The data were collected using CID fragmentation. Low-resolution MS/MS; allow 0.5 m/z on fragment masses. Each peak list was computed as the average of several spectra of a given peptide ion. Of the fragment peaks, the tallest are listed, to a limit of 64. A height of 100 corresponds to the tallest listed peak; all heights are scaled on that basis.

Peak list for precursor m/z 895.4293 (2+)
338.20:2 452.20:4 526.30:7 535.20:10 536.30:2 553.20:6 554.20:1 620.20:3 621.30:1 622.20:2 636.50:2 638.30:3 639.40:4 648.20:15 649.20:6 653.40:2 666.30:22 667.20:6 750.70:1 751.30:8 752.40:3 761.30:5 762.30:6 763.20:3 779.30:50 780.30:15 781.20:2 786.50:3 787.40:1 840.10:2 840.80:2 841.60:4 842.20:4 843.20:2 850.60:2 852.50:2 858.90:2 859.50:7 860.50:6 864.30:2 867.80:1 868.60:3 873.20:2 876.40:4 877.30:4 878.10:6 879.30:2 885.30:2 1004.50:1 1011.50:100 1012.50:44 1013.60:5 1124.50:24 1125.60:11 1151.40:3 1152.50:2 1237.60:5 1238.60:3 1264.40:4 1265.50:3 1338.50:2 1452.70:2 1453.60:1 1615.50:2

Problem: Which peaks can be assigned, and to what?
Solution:
526.30  y4+
639.40  y5+ +L
786.50  y6+ +F
1011.50  y8+ +PQ
1124.50  y9+ +L
1237.60  y10+ +L
553.20  b5+
666.30  b6+ +L
779.30  b7+ +L
876.40  b8+ +P
1004.50  b9+ +Q
1151.40  b10+ +F
1264.40  b11+ +L
622.20  y5-NH3+
535.20  b5-H2O+
648.20  b6-H2O+
761.30  b7-H2O+
762.30  b7-NH3+
859.50  b8-NH3+
638.30  a6+
751.30  a7+
554.20  b5+ M+1
667.20  b6+ M+1
763.20  b7-NH3+ M+1
780.30  b7+ M+1
787.40  y6+ M+1
1012.50  y8+ M+1
1125.60  y9+ M+1
1152.50  b10+ M+1
1238.60  y10+ M+1
1265.50  b11+ M+1

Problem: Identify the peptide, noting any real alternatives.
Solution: C[+39.9949]HGNTLLPQFLGMYR, near certain, 99%

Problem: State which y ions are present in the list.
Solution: y4, y5, y6, y8, y9 and y10.

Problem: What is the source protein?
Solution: Phosphatidylinositol 5-phosphate 4-kinase type-2 beta (Pip4k2b, O88377), residues 174 to 188 (other genes whose proteins hold it: 1).